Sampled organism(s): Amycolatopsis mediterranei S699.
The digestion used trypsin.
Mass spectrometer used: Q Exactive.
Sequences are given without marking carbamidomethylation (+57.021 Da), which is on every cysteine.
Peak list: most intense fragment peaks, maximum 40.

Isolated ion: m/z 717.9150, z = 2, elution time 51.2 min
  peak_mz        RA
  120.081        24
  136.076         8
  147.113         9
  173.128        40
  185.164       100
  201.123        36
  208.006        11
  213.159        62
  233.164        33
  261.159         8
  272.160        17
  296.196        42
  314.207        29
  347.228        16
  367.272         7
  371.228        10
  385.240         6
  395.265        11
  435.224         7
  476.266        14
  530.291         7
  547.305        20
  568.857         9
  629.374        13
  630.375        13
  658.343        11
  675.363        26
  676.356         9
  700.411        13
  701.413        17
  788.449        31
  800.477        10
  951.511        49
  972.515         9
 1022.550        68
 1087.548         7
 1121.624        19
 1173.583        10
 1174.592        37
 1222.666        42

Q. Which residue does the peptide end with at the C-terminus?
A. K = lysine.

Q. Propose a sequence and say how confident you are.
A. IVTVAYIQAETVK
P(correct): 99%
Also possible: none in contention

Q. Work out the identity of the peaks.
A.
136.076: imm. Y
147.113: y1
173.128: VT-CO internal
185.164: a2
201.123: VT internal
213.159: b2
272.160: TVA internal
296.196: b3-H2O
314.207: b3
347.228: y3
371.228: VTVA internal
395.265: b4-H2O
435.224: TVAY internal
476.266: y4
547.305: y5
658.343: y6-NH3
675.363: y6
788.449: y7
951.511: y8
1022.550: y9
1121.624: y10
1222.666: y11

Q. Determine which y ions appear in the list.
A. y1, y3, y4, y5, y6, y7, y8, y9, y10 and y11.